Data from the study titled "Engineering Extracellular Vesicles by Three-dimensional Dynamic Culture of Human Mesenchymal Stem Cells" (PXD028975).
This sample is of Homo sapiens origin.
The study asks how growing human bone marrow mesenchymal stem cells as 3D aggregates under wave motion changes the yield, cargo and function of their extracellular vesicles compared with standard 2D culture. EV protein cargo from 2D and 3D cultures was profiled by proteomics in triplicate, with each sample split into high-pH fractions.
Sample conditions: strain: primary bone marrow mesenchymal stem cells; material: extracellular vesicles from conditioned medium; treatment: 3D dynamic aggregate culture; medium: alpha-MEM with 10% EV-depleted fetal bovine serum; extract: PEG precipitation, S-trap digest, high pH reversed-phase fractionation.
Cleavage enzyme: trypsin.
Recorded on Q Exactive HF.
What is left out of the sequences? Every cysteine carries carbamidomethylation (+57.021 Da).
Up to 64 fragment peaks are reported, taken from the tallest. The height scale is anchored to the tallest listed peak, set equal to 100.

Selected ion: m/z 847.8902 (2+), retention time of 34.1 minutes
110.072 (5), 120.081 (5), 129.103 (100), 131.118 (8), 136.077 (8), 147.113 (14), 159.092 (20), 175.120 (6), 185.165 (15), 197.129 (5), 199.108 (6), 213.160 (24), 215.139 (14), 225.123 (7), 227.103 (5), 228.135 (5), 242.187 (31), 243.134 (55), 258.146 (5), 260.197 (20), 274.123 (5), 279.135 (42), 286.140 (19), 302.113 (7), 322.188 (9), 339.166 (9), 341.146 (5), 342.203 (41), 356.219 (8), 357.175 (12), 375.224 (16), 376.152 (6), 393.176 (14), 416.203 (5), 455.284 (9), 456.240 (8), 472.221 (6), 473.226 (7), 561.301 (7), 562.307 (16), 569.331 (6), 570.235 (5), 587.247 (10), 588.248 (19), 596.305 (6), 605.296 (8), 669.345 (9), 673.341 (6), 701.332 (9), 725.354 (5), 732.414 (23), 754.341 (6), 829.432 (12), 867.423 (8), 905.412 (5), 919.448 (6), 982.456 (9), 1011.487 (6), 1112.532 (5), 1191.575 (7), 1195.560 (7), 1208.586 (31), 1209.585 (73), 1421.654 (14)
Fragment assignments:
175.120 y1
322.188 y2
754.341 y6
867.423 y7
982.456 y8
1195.560 y10
1421.654 y12
274.123 b2
120.081 imm(F)
Peptide candidates: {"ICPENVDISETDFR": 0.90}
Elemental formula: C71H111N19O27S
Monoisotopic mass: 1693.7618 Da
Share of listed intensity explained: 8%
Bond coverage: 7 of 13
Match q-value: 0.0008
Source protein: Thrombospondin-1 (THBS1, P07996)
Organism: Homo sapiens
Measured neutral mass: 1693.766 Da
Peptide ends: one end was not made by the enzyme
Residues the ladder does not order: I1-C2, P3-E4, N5-V6, S9-D12